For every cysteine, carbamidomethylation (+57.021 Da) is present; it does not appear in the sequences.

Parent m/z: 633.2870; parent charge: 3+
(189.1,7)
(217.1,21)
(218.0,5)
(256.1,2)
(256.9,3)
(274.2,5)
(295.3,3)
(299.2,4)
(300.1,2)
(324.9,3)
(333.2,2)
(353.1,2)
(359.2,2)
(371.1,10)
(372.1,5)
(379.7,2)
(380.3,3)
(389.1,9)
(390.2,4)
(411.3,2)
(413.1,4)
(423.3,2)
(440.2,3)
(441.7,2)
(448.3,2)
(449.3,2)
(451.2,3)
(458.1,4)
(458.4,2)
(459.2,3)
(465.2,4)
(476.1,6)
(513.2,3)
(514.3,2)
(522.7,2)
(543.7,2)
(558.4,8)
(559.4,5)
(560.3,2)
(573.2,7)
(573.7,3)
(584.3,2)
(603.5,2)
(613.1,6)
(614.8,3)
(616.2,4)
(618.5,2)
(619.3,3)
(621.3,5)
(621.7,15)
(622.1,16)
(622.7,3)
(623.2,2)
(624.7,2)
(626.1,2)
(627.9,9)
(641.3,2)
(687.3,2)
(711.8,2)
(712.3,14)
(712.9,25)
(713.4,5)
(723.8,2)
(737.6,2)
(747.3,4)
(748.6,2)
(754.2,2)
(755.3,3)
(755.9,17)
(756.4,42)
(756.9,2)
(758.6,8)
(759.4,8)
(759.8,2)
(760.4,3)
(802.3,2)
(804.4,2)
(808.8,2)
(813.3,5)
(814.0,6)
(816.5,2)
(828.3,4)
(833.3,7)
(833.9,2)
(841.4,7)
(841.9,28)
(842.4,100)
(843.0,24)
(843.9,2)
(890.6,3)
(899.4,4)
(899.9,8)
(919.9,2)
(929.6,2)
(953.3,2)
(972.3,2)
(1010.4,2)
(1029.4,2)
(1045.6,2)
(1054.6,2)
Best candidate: TDGDSYDTDGISLFHVR, probability 99%
Mods: none | Intensity explained: 21% | Cleavages seen: 7 of 16 | Protein: HP domain-containing protein (AB1Y20_017897, A0AB34JQ23) | Protein's organism: Prymnesium parvum | Order not shown by the fragments: T1-D2, G3-D4, Y6-D7, T8-I11, S12-L13, H15-R17
Annotation:
411.3	y3
558.4	y4
758.6	y6
712.3	y12^2+
841.9	y15^2+
217.1	b2
389.1	b4
476.1	b5
754.2	b7
371.1	b4-H2O
189.1	a2
621.7	y11-NH3^2+ or y11-H2O^2+

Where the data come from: The biological source of the sample is Prymnesium parvum. Sample conditions: strain: 12B1; material: lyophilized cell pellet; extract: tryptic peptides (urea/SDS lysate). Enzymatic digestion was performed using trypsin. The instrument in this experiment was Orbitrap Fusion; ions were fragmented by CID. Expect fragment mass errors of up to 0.5 m/z.